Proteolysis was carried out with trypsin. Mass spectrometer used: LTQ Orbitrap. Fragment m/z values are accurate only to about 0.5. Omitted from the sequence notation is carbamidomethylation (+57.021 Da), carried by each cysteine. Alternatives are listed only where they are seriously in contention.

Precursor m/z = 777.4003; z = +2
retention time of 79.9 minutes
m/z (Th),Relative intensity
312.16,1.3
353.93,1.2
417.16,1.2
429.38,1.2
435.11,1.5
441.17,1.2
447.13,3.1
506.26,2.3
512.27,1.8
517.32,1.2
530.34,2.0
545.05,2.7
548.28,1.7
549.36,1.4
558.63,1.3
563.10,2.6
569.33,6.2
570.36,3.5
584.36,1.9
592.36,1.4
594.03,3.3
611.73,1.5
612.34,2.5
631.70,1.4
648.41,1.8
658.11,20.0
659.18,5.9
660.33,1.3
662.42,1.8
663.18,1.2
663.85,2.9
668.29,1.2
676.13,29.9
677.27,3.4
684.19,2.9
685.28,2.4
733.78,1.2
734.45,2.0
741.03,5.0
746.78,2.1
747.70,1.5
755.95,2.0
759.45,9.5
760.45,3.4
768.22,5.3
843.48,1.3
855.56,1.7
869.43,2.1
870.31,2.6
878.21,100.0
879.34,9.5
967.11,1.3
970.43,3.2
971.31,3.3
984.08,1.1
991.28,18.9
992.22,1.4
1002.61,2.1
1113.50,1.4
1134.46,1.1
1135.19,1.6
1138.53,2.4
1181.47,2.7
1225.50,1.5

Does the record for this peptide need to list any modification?
Yes - a heavy SILAC label on R13.

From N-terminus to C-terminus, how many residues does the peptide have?
It contains 13 residues.

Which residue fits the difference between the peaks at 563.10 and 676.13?
The spacing of 113.03 matches leucine or isoleucine (L/I), whose residue mass is 113.08.

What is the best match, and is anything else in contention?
{"VTQSFLPPGWEMR[Label:13C(6)]": 0.99}

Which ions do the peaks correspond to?
b5-18 545.05, b5 563.10, b6-18 658.11, b6 676.13, y5 684.19, p-18^2 768.22, b8 870.31, y7 878.21, y7 13C 879.34, y8 991.28, y8 13C 992.22, y9 1138.53

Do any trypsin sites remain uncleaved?
No missed sites.